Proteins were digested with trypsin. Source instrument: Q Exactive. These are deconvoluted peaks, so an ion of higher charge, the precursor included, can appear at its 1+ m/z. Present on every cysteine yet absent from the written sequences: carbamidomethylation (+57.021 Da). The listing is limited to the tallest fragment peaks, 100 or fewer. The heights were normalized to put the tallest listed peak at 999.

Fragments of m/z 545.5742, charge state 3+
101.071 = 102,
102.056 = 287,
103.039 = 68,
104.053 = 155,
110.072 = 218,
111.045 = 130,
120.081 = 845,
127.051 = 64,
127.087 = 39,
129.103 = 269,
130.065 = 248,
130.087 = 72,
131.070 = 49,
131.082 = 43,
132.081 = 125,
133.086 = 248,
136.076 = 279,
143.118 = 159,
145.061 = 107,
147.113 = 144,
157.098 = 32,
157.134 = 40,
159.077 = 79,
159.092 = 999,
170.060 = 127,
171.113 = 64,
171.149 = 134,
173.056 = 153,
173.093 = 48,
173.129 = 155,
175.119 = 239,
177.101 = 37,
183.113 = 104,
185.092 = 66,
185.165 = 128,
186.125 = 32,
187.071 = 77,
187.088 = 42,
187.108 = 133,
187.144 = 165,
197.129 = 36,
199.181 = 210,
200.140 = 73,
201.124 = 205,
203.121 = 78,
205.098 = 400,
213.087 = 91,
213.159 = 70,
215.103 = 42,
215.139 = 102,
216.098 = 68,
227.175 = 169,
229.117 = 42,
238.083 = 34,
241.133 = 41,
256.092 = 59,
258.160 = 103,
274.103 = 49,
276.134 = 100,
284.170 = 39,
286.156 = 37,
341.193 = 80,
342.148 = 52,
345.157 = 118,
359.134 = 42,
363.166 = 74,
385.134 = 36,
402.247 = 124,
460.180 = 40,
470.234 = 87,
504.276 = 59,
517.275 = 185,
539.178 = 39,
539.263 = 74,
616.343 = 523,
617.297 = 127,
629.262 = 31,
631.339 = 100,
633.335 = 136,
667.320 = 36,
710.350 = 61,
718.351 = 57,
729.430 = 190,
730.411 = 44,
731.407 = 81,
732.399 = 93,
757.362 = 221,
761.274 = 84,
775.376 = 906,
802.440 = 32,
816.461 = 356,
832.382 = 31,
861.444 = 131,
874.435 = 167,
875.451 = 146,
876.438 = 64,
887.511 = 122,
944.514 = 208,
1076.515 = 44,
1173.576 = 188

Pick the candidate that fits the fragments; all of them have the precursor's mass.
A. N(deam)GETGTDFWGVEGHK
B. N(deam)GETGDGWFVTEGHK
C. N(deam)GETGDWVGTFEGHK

(C)
Matched b and y ions: 6 for A, 6 for B and 11 for C.

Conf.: secure, 98%
Peaks accounted for:
mz,ion
147.113,y1+
284.170,y2+
341.193,y3+
470.234,y4+
617.297,y5+
718.351,y6+
775.376,y7+
874.435,y8+
667.320,y12++
173.056,b2+
761.274,b7+
129.103,y1-H2O+
130.087,y1-NH3+
757.362,y7-H2O+
385.134,b4-H2O+
145.061,a2+
274.103,a3+
359.134,internal-GDW
460.180,internal-TGDW
102.056,Imm-E
110.072,Imm-H
120.081,Imm-F
159.092,Imm-W